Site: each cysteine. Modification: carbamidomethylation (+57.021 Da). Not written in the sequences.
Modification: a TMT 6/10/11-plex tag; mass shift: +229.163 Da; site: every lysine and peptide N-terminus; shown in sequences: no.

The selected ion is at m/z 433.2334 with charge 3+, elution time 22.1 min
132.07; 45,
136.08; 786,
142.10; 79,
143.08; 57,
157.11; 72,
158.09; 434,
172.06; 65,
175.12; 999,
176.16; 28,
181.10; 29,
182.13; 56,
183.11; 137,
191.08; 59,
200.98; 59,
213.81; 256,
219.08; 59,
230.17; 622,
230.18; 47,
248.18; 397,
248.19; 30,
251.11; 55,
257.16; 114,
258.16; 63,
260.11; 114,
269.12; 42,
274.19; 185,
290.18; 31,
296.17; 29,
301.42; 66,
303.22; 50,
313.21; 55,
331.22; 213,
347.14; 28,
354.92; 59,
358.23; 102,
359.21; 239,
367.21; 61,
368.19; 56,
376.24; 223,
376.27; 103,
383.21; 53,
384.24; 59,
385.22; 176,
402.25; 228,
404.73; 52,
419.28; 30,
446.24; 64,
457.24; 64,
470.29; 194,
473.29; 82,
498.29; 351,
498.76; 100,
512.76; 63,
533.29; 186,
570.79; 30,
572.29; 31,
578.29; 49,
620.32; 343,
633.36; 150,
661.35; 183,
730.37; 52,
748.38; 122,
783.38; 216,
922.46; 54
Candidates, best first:
1. ERYSMQVR: 99%
PTMs: only the fixed ones | Molecular formula: C52[13C]4H93N16[15N]O16S | Precursor mass error: -2.1 ppm | Species: Mus musculus
Explained peaks:
136.08 → imm Y
157.11 → y1-H2O
158.09 → y1-NH3
175.12 → y1
191.08 → int. SM-CO
219.08 → int. SM
230.17 → intact tag
257.16 → y2-NH3
258.16 → b2²⁺
260.11 → int. MQ
274.19 → y2
331.22 → a1
347.14 → int. SMQ
359.21 → b1
383.21 → b4²⁺
384.24 → y3-H2O
385.22 → y3-NH3
402.25 → y3
498.29 → b2-NH3
512.76 → b6²⁺
533.29 → y4
620.32 → y5
661.35 → b3-NH3
748.38 → b4-NH3
783.38 → y6
922.46 → y7-NH3

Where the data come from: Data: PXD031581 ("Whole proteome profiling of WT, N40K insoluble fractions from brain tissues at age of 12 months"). Sample source (organism): Mus musculus. The sample: run type: fraction series; material: hippocampus; time: 12 months of age; extract: RIPA-insoluble fraction (8 M urea, 2% SDS); tmt mix: wild type and N40K transgenic; fraction: 32. Digestion was done with trypsin. For these measurements the instrument was Q Exactive HF and fragmentation was done by HCD.